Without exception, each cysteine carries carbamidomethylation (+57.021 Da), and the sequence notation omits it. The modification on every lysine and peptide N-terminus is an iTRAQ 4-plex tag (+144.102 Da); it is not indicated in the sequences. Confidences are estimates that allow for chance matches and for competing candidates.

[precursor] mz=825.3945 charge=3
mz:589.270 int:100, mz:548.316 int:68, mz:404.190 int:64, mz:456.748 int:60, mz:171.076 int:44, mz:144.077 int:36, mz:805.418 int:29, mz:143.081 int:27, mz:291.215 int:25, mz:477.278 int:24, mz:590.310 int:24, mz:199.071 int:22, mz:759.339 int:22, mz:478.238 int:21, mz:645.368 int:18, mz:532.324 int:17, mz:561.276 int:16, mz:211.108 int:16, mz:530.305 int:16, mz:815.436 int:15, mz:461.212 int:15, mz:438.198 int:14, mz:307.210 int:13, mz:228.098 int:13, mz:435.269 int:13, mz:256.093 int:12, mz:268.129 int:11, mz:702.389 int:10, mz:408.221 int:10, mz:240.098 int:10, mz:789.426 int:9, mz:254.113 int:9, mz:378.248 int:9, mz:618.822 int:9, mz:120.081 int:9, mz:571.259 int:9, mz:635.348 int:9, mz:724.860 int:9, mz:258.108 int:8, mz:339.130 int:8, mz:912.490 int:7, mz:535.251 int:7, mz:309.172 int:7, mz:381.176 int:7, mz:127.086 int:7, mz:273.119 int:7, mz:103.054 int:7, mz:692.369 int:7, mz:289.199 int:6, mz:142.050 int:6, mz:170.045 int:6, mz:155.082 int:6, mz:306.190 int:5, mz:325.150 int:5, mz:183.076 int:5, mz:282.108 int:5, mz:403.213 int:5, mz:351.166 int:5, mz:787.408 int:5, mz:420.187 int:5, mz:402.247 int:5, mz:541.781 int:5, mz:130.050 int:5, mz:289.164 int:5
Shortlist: unknown
Precursor neutral mass: 2473.162 Da

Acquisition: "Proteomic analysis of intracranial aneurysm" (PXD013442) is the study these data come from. Organism(s): Homo sapiens. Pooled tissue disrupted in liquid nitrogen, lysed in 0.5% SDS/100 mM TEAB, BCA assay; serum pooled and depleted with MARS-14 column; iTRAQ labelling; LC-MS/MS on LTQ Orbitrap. The sample: material: brain vessel tissue; groups in itraq mix: control and three intracranial aneurysm subgroups (pooled). Proteolytic enzyme: trypsin. The spectra come from LTQ Orbitrap, and fragmentation was by HCD.